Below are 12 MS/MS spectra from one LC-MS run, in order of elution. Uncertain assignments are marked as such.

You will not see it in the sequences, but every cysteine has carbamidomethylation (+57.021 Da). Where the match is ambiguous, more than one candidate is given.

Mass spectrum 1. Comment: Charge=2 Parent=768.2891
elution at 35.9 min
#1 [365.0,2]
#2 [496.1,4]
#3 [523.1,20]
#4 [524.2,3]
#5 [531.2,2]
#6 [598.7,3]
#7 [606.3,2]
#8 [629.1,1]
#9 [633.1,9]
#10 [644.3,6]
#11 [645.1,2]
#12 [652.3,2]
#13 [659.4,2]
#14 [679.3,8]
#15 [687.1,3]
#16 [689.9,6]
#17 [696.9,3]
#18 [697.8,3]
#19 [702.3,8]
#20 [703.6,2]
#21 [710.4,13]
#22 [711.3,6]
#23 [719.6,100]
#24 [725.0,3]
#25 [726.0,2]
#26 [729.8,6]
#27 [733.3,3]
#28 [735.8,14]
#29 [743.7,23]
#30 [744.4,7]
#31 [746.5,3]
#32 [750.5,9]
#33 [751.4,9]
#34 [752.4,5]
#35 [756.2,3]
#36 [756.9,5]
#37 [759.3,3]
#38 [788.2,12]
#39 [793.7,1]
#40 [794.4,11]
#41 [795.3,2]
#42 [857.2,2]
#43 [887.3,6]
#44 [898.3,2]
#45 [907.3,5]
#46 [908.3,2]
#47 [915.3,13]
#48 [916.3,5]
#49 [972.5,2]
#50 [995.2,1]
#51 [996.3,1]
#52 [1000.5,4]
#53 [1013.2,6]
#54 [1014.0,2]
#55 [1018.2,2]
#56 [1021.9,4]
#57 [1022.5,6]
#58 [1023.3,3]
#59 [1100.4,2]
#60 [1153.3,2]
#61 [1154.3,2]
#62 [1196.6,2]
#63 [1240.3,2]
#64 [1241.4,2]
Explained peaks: y4 (523.1) | y6 +GV (679.3) | y7 +D (794.4) | y8 +I (907.3) | y9 +D (1022.5) | b9 (1013.2) | b4-18 (496.1) | b5-98 (531.2) | b6-98 (644.3) | b7-98 (759.3) | b9-98 (915.3) | parent-98^2 (719.6) | y4 13C (524.2) | b6-98 13C (645.1) | y7 13C (795.3) | y8 13C (908.3) | b9-98 13C (916.3) | b9 13C (1014.0)
Proposed peptide: S[+79.9663]QSMDIDGVSCEK
Match probability: 95%

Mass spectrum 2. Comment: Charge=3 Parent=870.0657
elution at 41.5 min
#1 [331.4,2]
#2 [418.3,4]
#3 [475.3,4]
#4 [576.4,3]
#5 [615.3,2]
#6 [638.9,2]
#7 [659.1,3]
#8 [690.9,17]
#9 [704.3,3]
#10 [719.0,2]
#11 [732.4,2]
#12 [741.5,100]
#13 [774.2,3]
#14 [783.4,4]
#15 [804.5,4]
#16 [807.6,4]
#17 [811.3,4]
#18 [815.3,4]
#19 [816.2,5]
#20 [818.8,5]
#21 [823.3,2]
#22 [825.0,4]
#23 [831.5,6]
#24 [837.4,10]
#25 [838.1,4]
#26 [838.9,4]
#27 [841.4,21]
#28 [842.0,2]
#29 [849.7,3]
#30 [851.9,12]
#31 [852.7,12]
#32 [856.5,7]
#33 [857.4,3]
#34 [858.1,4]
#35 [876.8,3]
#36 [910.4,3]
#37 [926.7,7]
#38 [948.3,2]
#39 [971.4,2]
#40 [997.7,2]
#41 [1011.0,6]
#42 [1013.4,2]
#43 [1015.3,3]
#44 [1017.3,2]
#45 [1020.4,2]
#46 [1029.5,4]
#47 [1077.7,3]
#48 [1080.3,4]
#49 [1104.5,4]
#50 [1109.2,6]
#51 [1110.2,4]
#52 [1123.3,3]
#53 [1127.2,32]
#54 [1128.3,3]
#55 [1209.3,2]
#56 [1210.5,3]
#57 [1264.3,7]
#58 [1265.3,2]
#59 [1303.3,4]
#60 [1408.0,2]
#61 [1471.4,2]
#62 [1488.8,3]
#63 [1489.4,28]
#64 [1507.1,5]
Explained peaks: y5 (615.3) | y13^2 (690.9) | y14^2 +T (741.5) | y16^2 +TV (841.4) | b11 (1127.2) | b22^2 (1104.5) | y20-98^2 (1011.0) | b8-17 (811.3) | b9-17 (910.4) | b11-98 (1029.5) | b12-18 (1210.5) | parent-98^3 (837.4) | b11 13C (1128.3)
Proposed peptide: SSSIDGS[+79.9663]NVTVTPGPGEQTVDVEPR
Match probability: 30%
Close rivals: SS[+79.9663]SIDGSNVTVTPGPGEQTVDVEPR (20%); SSS[+79.9663]IDGSNVTVTPGPGEQTVDVEPR (20%); S[+79.9663]SSIDGSNVTVTPGPGEQTVDVEPR (15%)
The peaks do not settle the modification site.

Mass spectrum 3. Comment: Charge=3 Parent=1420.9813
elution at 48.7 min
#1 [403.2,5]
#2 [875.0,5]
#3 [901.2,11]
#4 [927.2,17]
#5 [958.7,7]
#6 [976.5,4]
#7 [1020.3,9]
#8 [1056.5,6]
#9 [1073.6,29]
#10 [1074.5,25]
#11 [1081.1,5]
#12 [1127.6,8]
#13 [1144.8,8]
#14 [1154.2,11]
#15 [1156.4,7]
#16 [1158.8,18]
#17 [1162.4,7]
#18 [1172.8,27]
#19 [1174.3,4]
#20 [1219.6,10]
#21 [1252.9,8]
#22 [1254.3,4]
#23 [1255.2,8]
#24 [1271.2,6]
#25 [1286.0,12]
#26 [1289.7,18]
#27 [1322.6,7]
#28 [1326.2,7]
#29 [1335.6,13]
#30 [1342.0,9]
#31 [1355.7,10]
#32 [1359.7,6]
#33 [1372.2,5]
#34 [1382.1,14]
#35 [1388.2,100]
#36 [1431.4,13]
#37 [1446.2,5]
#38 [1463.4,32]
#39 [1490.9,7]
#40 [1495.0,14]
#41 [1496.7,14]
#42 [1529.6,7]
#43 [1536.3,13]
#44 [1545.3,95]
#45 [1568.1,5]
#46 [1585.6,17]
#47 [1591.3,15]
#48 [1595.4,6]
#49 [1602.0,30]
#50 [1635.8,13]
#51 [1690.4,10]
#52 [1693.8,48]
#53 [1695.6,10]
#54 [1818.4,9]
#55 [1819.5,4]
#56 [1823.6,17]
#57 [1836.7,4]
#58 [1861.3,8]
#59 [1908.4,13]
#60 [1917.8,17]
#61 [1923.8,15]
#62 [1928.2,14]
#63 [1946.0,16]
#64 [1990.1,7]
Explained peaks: y9 (976.5) | y10 +P (1073.6) | y12 +DT (1289.7) | y14 +SS (1463.4) | y18 (1917.8) | y27^2 (1496.7) | y28^2 +P (1545.3) | y29^2 +L (1602.0) | y31^2 +PS (1693.8) | b23^2 (1286.0) | b24^2 +V (1335.6) | b35^2 (1908.4) | y10-17 (1056.5) | y28-18^2 (1536.3) | y34-18^2 (1861.3) | y37-98^2 (1990.1) | b15-98 (1529.6) | b29-18^2 (1585.6) | b36-98^2 or b18-18 (1923.8) | parent-98^3 (1388.2)
Proposed peptide: ALGS[+79.9663]LEGS[+79.9663]PSLPDQDKADCIEVQVQSSDTPVTQTTEAVK
Match probability: 85%
Close rivals: other (15%)

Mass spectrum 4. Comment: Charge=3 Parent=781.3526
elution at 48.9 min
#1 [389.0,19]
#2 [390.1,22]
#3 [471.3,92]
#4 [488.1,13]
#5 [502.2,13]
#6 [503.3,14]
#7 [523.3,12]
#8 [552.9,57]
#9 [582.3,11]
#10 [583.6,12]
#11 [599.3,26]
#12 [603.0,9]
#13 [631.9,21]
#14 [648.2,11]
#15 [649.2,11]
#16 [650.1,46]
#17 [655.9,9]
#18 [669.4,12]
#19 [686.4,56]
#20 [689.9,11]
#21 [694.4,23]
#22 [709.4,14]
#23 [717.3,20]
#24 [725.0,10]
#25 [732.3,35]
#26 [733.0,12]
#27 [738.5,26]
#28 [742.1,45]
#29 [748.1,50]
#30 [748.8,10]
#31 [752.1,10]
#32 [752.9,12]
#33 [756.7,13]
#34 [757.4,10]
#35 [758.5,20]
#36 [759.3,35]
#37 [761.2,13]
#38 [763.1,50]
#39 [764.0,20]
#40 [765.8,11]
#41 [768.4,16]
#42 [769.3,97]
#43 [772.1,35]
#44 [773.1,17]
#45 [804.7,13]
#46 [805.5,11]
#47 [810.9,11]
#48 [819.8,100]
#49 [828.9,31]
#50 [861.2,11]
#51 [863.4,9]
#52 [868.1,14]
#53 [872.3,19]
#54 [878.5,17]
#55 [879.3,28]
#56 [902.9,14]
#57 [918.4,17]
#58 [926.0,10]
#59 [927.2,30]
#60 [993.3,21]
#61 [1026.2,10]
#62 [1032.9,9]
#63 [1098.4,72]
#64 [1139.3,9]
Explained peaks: y4 (471.3) | y5 +Q (599.3) | y6 +S (686.4) | y13^2 (732.3) | b7 (879.3) | b8 +F (1026.2) | b9 +L (1139.3) | b14^2 (828.9) | b15^2 +S (872.3) | b19^2 (1098.4) | y5-17 (582.3) | y6-17 (669.4) | y7-17 (768.4) | b7-18 (861.2) | b14-18^2 (819.8) | a3 (390.1) | parent-98^3 (748.8)
Proposed peptide: YSS[+79.9663]CSTIFLDDSTVSQPNLK
Match probability: 30%
Close rivals: YS[+79.9663]SCSTIFLDDSTVSQPNLK (30%); YSSCS[+79.9663]TIFLDDSTVSQPNLK (20%); Y[+79.9663]SSCSTIFLDDSTVSQPNLK (5%); other (15%)
The peaks do not settle the modification site.

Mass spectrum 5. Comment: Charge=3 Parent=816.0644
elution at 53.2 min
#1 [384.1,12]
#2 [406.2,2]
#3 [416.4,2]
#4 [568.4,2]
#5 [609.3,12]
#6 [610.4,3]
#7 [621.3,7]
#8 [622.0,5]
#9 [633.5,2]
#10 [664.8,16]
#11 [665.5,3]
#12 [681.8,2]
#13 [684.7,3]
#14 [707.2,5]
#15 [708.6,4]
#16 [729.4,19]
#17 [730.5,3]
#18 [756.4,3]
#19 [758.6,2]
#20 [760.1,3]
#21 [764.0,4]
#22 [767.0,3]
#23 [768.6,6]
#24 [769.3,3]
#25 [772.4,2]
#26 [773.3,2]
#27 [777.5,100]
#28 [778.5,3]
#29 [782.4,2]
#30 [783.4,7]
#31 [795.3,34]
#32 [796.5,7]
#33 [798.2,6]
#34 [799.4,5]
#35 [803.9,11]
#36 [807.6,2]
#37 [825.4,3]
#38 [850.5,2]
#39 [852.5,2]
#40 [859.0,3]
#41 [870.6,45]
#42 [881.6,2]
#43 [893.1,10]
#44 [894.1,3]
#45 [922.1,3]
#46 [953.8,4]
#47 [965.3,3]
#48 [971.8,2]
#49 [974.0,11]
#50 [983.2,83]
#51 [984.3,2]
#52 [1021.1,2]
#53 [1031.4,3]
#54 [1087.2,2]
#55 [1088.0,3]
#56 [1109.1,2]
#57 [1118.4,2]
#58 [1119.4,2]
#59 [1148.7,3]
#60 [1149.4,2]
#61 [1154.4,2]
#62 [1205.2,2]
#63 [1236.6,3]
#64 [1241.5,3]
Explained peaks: y4 (406.2) | y7 +PLL (729.4) | y10 +SSQ (1031.4) | y12 +PL (1241.5) | y12^2 (621.3) | y13^2 +S (664.8) | y16^2 +PGA (777.5) | y17^2 +W (870.6) | y20^2 +PGA (983.2) | b7 (707.2) | b8 +W (893.1) | b11 +PGA (1118.4) | y20-18^2 (974.0) | b4-98 (384.1) | b7-98 (609.3) | b18-98^2 (859.0) | b16^2 or b8-98 (795.3) | b7-98 13C (610.4) | y7 13C (730.5) | b8 13C (894.1) | b11 13C (1119.4)
Proposed peptide: S[+79.9663]QSVPGAWPGASPLSSQPLLGSSR
Match probability: 60%
Close rivals: SQS[+79.9663]VPGAWPGASPLSSQPLLGSSR (25%)
The peaks do not settle the modification site.

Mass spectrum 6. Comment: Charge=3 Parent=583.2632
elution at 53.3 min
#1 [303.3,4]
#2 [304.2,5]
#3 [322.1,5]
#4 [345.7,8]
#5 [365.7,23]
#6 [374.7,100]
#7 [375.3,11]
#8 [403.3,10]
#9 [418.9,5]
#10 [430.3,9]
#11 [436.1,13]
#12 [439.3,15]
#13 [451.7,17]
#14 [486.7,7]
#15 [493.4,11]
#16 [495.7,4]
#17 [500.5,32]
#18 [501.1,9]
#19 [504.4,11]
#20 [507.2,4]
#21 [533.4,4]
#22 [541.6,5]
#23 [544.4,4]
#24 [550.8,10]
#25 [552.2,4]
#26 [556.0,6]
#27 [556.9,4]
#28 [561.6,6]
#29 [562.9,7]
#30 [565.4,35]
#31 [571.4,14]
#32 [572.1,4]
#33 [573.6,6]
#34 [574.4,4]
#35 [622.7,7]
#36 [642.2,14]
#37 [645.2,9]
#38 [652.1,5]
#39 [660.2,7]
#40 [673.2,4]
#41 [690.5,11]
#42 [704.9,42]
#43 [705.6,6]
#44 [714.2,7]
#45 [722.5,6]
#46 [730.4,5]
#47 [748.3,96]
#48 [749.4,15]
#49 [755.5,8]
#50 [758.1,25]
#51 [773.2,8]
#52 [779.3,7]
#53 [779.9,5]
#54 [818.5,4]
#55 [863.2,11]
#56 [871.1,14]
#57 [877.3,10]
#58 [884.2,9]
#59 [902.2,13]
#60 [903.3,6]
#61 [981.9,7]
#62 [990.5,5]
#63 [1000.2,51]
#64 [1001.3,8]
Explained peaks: y2 +ER (304.2) | y3 +V (403.3) | y4 +T (504.4) | y6 +PF (748.3) | y6^2 (374.7) | y7 +E (877.3) | y7^2 (439.3) | y8 +L (990.5) | y8^2 (495.7) | y9^2 +I (552.2) | b6 (645.2) | b7 +I (758.1) | b8 +L (871.1) | b8^2 (436.1) | b9 +E (1000.2) | b9^2 (501.1) | b11^2 +PF (622.7) | b12^2 +T (673.2) | y7-18^2 (430.3) | b7-98 (660.2) | b9-98 (902.2) | b9-98^2 (451.7) | parent-98^3 (550.8) | y6 13C (749.4) | b9-98 13C (903.3) | b9 13C (1001.3)
Proposed peptide: S[+79.9663]SSTSDILEPFTVER
Match probability: 35%
Close rivals: SSS[+79.9663]TSDILEPFTVER (20%); SS[+79.9663]STSDILEPFTVER (20%); SSSTS[+79.9663]DILEPFTVER (10%)
The peaks do not settle the modification site.

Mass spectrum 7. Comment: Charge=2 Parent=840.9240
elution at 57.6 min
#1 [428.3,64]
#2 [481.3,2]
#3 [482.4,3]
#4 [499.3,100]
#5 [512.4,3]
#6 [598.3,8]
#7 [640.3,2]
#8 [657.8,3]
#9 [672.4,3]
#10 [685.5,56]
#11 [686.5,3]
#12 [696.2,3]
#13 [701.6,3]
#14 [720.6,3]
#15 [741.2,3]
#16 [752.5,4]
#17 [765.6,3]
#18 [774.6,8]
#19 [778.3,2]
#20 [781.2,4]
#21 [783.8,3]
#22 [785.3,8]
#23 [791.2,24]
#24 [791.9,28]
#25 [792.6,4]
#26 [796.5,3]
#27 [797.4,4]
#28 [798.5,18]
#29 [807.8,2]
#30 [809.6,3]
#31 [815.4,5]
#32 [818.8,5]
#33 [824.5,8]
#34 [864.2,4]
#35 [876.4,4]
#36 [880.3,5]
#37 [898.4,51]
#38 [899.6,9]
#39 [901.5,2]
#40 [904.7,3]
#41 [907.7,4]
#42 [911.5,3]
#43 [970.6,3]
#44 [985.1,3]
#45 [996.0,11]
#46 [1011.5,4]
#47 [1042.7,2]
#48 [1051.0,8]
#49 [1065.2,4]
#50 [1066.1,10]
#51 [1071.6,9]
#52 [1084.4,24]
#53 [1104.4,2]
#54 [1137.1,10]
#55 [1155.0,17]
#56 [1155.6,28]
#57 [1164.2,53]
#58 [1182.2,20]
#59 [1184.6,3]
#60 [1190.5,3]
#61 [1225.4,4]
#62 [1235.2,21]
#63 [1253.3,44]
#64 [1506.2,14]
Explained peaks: y4 (428.3) | y5 +A (499.3) | y6 +V (598.3) | y7 +S (685.5) | y8 +I (798.5) | y9 +L (911.5) | y10 +C (1071.6) | y11 +L (1184.6) | y14^2 +LS[+79.9663]E (797.4) | b11 (1253.3) | y5-18 (481.3) | b5-98 (512.4) | b6-98 (672.4) | b7-98 (785.3) | b8-98 (898.4) | b10-98 (1084.4) | b11-98 (1155.6) | parent-98^2 (791.9) | y7 13C (686.5)
Proposed peptide: SLS[+79.9663]ELCLISVAPGVR
Match probability: 60%
Close rivals: S[+79.9663]LSELCLISVAPGVR (40%)
The peaks do not settle the modification site.

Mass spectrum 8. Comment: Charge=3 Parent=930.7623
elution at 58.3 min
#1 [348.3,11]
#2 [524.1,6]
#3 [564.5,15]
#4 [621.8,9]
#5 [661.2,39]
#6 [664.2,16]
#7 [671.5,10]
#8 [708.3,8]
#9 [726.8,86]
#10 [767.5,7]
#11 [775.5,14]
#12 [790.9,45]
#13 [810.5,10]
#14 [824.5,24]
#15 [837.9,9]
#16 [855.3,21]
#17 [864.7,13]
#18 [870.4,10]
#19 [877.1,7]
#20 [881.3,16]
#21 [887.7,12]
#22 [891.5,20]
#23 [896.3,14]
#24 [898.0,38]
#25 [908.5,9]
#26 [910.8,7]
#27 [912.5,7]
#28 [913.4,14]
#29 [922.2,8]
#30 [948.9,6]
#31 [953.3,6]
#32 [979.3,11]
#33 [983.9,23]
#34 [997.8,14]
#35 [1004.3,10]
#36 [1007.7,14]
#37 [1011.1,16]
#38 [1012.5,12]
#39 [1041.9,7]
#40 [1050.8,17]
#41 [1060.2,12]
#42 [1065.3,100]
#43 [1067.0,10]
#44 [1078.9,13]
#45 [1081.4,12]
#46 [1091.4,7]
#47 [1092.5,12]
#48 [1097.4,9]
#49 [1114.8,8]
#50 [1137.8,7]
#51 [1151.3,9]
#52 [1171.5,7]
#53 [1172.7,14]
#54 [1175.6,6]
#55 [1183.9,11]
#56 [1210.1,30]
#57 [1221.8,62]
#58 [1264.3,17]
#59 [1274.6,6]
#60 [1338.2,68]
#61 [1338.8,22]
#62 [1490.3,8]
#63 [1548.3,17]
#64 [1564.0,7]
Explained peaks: y3 +SNK (348.3) | y10^2 (621.8) | y12^2 +PL (726.8) | y13^2 +Q (790.9) | y14^2 +E (855.3) | y16^2 +EQ (983.9) | y17^2 +Y (1065.3) | y18^2 +V (1114.8) | y19^2 +L (1171.5) | y20^2 +W (1264.3) | b5 (661.2) | b6 +Y (824.5) | b7 +E (953.3) | b8 +Q (1081.4) | b10 +EQ (1338.2) | b19^2 (1221.8) | y15-98^2 (870.4) | b16^2 or b17-98^2 (1060.2) | parent-98^3 (898.0)
Proposed peptide: YVWLVYEQEQPLS[+79.9663]CDEPILSNK
Match probability: 99%

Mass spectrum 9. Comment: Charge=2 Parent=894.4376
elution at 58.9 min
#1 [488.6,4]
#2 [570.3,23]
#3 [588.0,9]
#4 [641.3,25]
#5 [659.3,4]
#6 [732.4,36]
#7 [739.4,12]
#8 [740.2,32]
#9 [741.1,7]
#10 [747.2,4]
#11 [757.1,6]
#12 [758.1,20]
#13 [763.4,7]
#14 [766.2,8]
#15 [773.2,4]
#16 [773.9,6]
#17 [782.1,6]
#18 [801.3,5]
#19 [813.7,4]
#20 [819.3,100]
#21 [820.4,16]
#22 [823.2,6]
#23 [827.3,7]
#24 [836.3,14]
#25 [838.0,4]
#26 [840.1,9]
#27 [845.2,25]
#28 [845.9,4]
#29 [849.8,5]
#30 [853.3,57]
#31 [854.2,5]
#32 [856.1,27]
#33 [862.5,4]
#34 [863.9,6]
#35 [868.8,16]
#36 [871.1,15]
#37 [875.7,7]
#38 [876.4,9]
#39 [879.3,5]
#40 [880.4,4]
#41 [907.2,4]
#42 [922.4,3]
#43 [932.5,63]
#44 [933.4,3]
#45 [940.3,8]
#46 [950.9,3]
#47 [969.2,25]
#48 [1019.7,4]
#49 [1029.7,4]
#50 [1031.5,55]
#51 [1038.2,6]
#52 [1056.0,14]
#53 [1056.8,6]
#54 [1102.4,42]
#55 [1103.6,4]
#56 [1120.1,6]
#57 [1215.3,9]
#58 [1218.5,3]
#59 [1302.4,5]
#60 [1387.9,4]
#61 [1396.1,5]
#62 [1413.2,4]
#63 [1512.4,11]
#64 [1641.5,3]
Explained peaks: y6 (732.4) | y7 +S (819.3) | y8 +I (932.5) | y9 +V (1031.5) | y10 +A (1102.4) | y11 +L (1215.3) | y12 +S (1302.4) | b7 (757.1) | b8 +V (856.1) | b9 +I (969.2) | b14 (1512.4) | b15 +E (1641.5) | y7-18 (801.3) | y14-98^2 (766.2) | b6-98 (588.0) | b7-98 (659.3) | b8-98 (758.1) | b8-18 (838.0) | b9-98 (871.1) | b10-18 (1038.2) | parent-98^2 (845.2) | y7 13C (820.4) | y8 13C (933.4) | y10 13C (1103.6)
Proposed peptide: ASS[+79.9663]CSLAVISPFLVEK
Match probability: 60%
Close rivals: AS[+79.9663]SCSLAVISPFLVEK (30%); ASSCS[+79.9663]LAVISPFLVEK (10%)
The peaks do not settle the modification site.

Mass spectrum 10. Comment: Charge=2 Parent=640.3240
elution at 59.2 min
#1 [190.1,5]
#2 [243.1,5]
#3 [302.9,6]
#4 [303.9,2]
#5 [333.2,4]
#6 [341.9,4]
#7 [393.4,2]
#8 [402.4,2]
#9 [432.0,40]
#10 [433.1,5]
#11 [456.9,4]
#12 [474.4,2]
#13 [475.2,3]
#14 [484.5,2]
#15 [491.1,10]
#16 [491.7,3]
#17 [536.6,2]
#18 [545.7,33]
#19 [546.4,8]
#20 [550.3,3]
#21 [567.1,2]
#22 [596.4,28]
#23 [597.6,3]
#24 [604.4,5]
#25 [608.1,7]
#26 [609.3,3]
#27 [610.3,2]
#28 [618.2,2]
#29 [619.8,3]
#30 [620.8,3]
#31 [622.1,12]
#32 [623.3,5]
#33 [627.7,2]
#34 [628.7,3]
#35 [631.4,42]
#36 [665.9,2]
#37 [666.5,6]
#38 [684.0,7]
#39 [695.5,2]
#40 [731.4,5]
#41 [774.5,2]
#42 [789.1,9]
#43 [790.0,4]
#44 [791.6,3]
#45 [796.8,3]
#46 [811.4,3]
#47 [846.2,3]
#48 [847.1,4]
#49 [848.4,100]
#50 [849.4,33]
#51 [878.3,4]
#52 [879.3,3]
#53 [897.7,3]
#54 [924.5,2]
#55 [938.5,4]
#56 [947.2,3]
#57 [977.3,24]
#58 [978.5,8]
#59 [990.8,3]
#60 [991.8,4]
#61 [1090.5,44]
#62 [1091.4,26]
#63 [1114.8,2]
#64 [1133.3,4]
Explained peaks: y2 +WK (333.2) | y4 +GT (491.1) | y7 +PFL (848.4) | y8 +E (977.3) | y9 +I (1090.5) | y9^2 (545.7) | b1 +[+42.0106]-M[+15.9949] (190.1) | b2 +I (302.9) | b3 +E (432.0) | b6 +PFL (789.1) | b7 +G (846.2) | b8 +T (947.2) | b9 +W (1133.3) | parent-18^2 (631.4) | b3 13C (433.1) | b6 13C (790.0) | y7 13C (849.4) | y8 13C (978.5) | y9 13C (1091.4)
Proposed peptide: [+42.0106]-M[+15.9949]IEPFLGTWK
Match probability: 99%

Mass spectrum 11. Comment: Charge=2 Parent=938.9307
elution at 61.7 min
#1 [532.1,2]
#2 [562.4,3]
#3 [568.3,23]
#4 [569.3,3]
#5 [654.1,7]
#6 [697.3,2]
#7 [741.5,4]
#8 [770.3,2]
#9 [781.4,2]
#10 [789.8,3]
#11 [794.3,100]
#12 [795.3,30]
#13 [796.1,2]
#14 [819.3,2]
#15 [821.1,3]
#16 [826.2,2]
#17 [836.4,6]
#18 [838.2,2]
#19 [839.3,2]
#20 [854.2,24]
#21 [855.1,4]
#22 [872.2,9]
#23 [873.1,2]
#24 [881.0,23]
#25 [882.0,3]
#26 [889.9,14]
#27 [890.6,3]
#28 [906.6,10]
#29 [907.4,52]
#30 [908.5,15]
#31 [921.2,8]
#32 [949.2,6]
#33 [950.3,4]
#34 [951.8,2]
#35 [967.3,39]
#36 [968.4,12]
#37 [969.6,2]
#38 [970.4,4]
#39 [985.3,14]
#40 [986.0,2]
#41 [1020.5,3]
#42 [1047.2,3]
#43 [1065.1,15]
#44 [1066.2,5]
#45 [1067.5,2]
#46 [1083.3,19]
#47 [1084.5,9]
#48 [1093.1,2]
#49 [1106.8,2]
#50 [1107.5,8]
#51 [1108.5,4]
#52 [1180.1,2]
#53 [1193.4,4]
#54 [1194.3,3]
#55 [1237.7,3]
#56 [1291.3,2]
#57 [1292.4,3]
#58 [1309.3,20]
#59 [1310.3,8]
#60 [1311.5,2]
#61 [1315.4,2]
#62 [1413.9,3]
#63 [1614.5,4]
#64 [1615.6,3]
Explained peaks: y5 (568.3) | y6 +E (697.3) | y7 +P (794.3) | y8 +L (907.4) | y9 +L (1020.5) | y10 +S (1107.5) | b6 (770.3) | b8 +SL (970.4) | b9 +L (1083.3) | b14 (1614.5) | y14-98^2 (789.8) | b8-98 (872.2) | b9-98 (985.3) | b11-17 (1292.4) | parent-98^2 (889.9) | y5 13C (569.3) | y7 13C (795.3) | b8-98 13C (873.1) | y8 13C (908.5) | y10 13C (1108.5) | b14 13C (1615.6)
Proposed peptide: LSSS[+79.9663]WESLLPEPAHPF
Match probability: 75%
Close rivals: LSS[+79.9663]SWESLLPEPAHPF (15%); LS[+79.9663]SSWESLLPEPAHPF (5%)
The peaks do not settle the modification site.

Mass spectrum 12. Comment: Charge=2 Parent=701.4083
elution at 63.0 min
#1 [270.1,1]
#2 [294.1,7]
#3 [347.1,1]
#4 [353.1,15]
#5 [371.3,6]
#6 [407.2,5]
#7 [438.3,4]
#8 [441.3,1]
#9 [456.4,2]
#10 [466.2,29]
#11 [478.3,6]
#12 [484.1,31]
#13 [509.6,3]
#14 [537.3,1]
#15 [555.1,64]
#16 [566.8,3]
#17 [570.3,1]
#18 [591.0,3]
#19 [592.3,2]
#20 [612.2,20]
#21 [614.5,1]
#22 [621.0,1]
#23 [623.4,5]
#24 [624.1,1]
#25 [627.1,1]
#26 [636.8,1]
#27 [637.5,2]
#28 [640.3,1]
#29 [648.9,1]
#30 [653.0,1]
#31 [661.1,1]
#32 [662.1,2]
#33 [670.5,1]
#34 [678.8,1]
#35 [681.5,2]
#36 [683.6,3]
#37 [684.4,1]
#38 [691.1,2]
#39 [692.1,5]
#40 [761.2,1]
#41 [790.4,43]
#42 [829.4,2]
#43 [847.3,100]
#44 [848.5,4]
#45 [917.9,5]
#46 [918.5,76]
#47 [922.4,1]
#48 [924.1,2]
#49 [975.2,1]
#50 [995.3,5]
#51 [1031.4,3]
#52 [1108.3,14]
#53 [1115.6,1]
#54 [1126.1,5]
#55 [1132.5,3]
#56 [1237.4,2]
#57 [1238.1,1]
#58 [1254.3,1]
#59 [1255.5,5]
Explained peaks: y3 +RM[+15.9949]R (478.3) | y6 +QLQ (847.3) | y7 +A (918.5) | y8 +L (1031.4) | y9 +T (1132.5) | y9^2 (566.8) | y10^2 +L (623.4) | b3 +RLT (371.3) | b4 +L (484.1) | b5 +A (555.1) | b3-18 (353.1) | b4-18 (466.2) | a4 (456.4) | y6 13C (848.5)
Proposed peptide: RLTLAQLQRM[+15.9949]R
Match probability: 99%

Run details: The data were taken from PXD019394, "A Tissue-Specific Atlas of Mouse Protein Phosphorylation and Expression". The sample comes from Mus musculus. Tissue protein extracts separated by SDS-PAGE (65 µg), gel slices digested in-gel with trypsin; phosphopeptides enriched by SCX fractionation and IMAC; LC-MS/MS on LTQ-Velos-Orbitrap. Sample details: run type: fraction series; material: testis; extract: phosphopeptides, SCX-IMAC enrichment; fraction: 3. Proteins were digested with trypsin. Fragmentation type: CID. The fragment scans are low resolution (about ±0.5 m/z).